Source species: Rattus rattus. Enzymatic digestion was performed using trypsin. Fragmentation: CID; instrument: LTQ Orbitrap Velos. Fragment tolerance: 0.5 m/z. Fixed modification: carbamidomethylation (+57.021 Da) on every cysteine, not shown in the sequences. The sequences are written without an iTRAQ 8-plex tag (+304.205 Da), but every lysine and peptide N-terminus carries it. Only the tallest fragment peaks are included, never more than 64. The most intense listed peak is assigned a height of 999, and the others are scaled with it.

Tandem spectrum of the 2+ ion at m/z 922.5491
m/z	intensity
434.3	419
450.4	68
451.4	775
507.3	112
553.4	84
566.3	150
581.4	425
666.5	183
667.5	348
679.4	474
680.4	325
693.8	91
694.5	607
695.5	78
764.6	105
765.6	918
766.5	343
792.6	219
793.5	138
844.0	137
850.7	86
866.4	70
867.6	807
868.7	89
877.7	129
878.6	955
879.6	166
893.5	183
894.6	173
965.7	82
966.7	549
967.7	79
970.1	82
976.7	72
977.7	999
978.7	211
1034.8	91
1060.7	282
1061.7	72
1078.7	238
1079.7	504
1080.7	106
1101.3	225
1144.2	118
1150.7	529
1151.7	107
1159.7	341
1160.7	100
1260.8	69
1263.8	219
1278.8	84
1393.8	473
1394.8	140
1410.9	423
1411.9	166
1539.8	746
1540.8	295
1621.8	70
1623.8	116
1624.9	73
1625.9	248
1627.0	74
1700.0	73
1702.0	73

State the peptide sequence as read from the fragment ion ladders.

The uncharged mass of the precursor at m/z 922.5491 (2+) is 1843.084 Da.

y ions: C-terminus first, starting mass water plus a proton (19.018):
y1 451.4: +432.4 = K(+304.21)
y2 566.3: +114.9 = D
y3 667.5: +101.2 = T
y4 766.5: +99.0 = V
y5 867.6: +101.1 = T
y6 966.7: +99.1 = V
y7 1079.7: +113.0 = L/I
y8 1150.7: +71.0 = A
y9 1263.8: +113.1 = L/I
y10 1410.9: +147.1 = F
From the end of the y ladder to the whole peptide (MH+): 433.2 = E with the terminal +304.21

b ladder, starting at 1.007 for a proton, read from the N-terminus:
b1 434.3: +433.3 = E with the terminal +304.21
b2 581.4: +147.1 = F
b3 694.5: +113.1 = L/I
b4 765.6: +71.1 = A
b5 878.6: +113.0 = L/I
b6 977.7: +99.1 = V
b7 1078.7: +101.0 = T
b9 1278.8: +200.1 = a gap that could be A + E, or L/I + S, or T + V
b10 1393.8: +115.0 = D
Interval from the last b ion to the full peptide (MH+ less H2O): 432.3 = K(+304.21)

The peptide EFLALVTVTDK is the match, with a theoretical mass of 1843.092 Da. Telling L from I takes more than these masses.

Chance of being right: 0.99
Ion assignments:
ion	m/z
b6	977.7
b5	878.6
b4	765.6
y5	867.6
y1	451.4
b3	694.5
y6	966.7
y8	1150.7
y7	1079.7
b10	1393.8
b2	581.4
y10	1410.9
b1	434.3
y3	667.5
y4	766.5
b8-H2O	1159.7
b7-H2O	1060.7
b7	1078.7
y9	1263.8
b6 M+1	978.7
a3	666.5
y10 M+1	1411.9
b5 M+1	879.6
y2	566.3
b10 M+1	1394.8
y8 M+1	1151.7
y7 M+1	1080.7
b8-H2O M+1	1160.7
y5 M+1	868.7
b9	1278.8
a2	553.4
y6 M+1	967.7
b3 M+1	695.5
b9-H2O	1260.8